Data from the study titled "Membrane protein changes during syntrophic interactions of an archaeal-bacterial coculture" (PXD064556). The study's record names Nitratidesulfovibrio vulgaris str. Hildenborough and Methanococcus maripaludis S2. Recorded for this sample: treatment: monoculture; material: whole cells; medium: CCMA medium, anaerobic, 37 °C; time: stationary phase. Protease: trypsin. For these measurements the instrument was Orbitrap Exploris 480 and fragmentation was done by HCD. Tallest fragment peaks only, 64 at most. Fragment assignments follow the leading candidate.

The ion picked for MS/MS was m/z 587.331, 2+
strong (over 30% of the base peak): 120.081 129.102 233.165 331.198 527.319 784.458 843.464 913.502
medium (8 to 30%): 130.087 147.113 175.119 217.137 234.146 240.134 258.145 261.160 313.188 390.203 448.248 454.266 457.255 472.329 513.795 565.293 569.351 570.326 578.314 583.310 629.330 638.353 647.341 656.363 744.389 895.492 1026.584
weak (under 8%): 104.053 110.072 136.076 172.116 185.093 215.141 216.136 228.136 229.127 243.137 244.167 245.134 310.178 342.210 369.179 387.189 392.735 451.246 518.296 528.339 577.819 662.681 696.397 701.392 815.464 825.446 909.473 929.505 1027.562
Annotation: 331.198 -> y3, 233.165 -> a2, 913.502 -> y8, 843.464 -> b7, 129.102 -> y1-H2O, 527.319 -> y5, 120.081 -> imm(F), 784.458 -> y7, 261.160 -> b2, 647.341 -> b5, 147.113 -> y1, 513.795 -> y9^2, 656.363 -> y6, 240.134 -> int(EK-H2O), 895.492 -> y8-H2O, 234.146 -> y2, 638.353 -> y6-H2O, 457.255 -> y8^2, 448.248 -> y8-H2O^2, 454.266 -> int(KEPV), 130.087 -> y1-NH3, 258.145 -> int(EK), 313.188 -> y3-H2O, 629.330 -> b5-H2O, 744.389 -> b6, 1026.584 -> y9, 390.203 -> b3, 518.296 -> b4, 815.464 -> a7, 387.189 -> int(EKE), 185.093 -> int(PS), 825.446 -> b7-H2O, 369.179 -> int(EKE-H2O), 216.136 -> y2-H2O, 392.735 -> y7^2, 215.141 -> int(IE-CO), 243.137 -> int(IE)
Possible sequences:
1. FIEKEPVPSK (prob. 99%)
Mods: none
Matched intensity: 81%
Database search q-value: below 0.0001
Organism: Methanococcus maripaludis
Observed mass: 1172.647 Da